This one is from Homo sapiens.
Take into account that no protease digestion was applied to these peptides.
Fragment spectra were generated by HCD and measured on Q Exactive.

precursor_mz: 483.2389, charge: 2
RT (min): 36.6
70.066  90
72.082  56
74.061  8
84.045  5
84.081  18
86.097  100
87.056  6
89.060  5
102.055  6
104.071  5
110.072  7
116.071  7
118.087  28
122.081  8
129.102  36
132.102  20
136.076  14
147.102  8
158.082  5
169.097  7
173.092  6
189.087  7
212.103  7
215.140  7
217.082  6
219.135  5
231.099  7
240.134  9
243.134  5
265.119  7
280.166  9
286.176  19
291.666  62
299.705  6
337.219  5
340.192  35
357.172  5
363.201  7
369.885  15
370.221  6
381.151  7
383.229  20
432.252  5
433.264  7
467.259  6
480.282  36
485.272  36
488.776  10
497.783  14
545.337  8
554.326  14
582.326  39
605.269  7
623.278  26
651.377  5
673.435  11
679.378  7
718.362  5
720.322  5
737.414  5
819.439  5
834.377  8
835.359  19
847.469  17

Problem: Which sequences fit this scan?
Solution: LEHGADPNL - probable

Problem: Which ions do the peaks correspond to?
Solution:
- Imm-L/I, 86.10
- Imm-P, 70.07
- b_6, 623.28
- y_1, 132.10
- y_8-NH3, 835.36
- b_8, 834.38
- internal-HGAD, 381.15
- Imm-H, 110.07
- b_6-H2O, 605.27
- a_2, 215.14
- Imm-E, 102.06
- Imm-N, 87.06
- b_2, 243.13
- Imm-E-H2O, 84.05

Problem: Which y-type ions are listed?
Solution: y1.